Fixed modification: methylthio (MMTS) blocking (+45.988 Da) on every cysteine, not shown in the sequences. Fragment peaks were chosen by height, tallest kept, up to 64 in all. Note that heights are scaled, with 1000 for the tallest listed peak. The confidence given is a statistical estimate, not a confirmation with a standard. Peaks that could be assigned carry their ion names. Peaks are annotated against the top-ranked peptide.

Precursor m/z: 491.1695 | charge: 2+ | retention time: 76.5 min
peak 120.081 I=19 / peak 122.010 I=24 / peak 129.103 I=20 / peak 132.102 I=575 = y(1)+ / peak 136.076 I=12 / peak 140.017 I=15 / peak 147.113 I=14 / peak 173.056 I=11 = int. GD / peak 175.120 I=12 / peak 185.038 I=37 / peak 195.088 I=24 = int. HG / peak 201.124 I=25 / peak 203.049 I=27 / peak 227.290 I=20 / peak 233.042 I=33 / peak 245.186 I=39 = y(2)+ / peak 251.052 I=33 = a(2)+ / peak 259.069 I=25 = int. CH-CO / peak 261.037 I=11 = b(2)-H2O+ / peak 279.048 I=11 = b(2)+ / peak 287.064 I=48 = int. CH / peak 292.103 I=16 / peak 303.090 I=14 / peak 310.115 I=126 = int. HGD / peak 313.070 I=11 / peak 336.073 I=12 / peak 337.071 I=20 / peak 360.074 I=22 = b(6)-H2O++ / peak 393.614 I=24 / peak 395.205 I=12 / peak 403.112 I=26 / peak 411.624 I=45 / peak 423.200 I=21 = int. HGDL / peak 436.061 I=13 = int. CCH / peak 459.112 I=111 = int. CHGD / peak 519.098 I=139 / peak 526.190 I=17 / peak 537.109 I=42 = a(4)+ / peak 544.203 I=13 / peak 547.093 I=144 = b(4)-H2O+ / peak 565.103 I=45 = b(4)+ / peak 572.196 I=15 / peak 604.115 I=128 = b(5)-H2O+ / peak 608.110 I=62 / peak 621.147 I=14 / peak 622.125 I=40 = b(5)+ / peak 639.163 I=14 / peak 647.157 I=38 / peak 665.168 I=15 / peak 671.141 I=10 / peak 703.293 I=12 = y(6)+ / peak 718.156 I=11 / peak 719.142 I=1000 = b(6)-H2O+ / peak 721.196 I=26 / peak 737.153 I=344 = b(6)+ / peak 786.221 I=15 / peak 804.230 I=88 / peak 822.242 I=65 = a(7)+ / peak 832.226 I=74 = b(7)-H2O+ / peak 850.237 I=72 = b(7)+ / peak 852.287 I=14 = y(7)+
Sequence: ECCHGDLL
Conf.: 99%
Mods: only the fixed ones
Monoisotopic mass: 980.3224 Da
Mass error: +2.1 ppm
Share of listed intensity explained: 77%
Cleavages seen: 6 of 7
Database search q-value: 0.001
Measured neutral mass: 980.324 Da
Order taken from the database: C3-H4

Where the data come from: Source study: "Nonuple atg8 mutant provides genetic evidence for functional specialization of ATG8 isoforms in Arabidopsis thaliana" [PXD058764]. Species of origin: Arabidopsis thaliana. Sample details: strain: Col-0; material: seedlings, 7-day-old; extract: streptavidin pull-down of biotinylated proteins, on-bead trypsin digest. Digestion was done with trypsin. Acquisition: HCD on Orbitrap Exploris 480.